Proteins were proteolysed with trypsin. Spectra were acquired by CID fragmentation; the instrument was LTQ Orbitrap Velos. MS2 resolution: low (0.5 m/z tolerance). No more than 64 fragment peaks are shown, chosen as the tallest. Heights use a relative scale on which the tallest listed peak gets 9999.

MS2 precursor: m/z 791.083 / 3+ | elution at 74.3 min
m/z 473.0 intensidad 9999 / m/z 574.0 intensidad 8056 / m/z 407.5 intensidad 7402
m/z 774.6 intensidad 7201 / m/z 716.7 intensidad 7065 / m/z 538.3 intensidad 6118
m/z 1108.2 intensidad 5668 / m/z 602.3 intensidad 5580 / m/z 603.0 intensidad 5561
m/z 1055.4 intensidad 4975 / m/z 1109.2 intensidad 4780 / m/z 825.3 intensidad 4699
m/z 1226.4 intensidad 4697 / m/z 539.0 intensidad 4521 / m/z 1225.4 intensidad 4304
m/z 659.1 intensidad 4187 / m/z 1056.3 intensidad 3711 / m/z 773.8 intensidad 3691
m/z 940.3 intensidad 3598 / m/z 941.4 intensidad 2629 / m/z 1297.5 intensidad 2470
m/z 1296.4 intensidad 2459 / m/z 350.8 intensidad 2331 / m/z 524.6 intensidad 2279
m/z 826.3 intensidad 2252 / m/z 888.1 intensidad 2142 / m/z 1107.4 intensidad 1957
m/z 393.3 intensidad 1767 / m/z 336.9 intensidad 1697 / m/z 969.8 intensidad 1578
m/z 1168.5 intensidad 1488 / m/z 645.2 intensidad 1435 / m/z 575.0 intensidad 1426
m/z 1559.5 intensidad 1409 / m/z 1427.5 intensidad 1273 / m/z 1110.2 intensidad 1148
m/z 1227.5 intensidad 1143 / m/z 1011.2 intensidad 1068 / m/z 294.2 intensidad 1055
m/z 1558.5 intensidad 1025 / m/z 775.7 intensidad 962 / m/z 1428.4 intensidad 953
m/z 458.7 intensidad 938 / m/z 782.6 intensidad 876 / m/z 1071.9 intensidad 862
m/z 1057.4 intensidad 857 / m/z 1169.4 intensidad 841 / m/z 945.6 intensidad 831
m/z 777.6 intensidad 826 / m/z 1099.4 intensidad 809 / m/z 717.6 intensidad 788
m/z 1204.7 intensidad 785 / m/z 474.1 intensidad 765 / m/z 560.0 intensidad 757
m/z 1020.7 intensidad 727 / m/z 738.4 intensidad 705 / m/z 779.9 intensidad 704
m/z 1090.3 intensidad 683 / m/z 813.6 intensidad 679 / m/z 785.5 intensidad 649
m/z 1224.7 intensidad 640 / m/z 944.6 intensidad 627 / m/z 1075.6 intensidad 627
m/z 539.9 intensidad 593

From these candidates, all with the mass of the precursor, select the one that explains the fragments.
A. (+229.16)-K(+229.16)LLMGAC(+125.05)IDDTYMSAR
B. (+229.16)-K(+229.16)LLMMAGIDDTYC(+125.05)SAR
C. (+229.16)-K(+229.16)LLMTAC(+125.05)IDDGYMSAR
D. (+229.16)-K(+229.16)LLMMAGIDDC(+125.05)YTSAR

D
Count the b and y ions that match: 11 for A, 23 for B, 10 for C and 25 for D.

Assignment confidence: high, 99%
Ions assigned: 473.0 b4^2+, 574.0 b6^2+, 407.5 b3^2+, 716.7 b9^2+, 538.3 b5^2+, 602.3 b7^2+, 1055.4 y8, 825.3 y6, 1225.4 y10, 659.1 b8^2+, 1056.3 y8 M+1, 773.8 b10^2+, 940.3 y7, 941.4 y7 M+1, 1297.5 y11 M+1, 1296.4 y11, 350.8 b2^2+, 826.3 y6 M+1, 888.1 b11^2+, 969.8 b12^2+, 1168.5 y9, 1427.5 y12, 1011.2 b13-H2O^2+, 294.2 b1^2+, 1558.5 y13, 1428.4 y12 M+1, 1169.4 y9 M+1, 1099.4 b15^2+, 779.9 y13^2+, 813.6 b3, 785.5 a3, 944.6 b4, 1075.6 b5